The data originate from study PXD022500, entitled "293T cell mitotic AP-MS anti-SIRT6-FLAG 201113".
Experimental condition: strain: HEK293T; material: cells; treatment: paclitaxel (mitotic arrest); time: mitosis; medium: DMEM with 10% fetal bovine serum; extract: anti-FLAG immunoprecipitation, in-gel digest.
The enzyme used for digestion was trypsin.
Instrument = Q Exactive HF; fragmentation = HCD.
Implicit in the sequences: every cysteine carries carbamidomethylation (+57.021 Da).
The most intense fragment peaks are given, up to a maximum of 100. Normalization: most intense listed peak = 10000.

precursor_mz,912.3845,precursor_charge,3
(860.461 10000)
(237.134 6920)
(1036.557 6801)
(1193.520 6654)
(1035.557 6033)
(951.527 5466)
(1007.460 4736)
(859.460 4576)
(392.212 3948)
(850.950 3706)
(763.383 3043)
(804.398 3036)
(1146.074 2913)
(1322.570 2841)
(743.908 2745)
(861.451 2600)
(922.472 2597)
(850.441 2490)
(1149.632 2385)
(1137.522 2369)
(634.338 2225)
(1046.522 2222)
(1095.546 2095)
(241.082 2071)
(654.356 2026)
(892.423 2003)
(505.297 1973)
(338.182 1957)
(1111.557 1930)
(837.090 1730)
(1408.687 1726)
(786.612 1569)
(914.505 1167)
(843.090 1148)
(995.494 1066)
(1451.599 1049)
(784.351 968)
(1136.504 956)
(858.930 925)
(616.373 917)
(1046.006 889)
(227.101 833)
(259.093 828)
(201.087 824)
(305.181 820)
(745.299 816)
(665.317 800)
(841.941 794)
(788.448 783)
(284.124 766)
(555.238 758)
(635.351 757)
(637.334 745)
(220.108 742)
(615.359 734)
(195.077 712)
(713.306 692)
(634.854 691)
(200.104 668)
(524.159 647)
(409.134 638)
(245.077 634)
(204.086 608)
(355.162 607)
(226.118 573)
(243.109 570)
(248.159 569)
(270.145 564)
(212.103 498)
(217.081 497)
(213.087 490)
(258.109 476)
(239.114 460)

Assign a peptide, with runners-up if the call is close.
AEAGPESAAGGQEEEEGEDEEELSGTK
Estimated confidence: 99%

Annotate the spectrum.
248.159 y2
305.181 y3
392.212 y4
505.297 y5
634.338 y6
763.383 y7
892.423 y8
1007.460 y9
1136.504 y10
1193.520 y11
1322.570 y12
1451.599 y13
201.087 b2
555.238 b6
713.306 b8
784.351 b9
200.104 int AAG
226.118 int AGP
243.109 int GGQ
258.109 int EAG
284.124 int GPE
355.162 int EAGP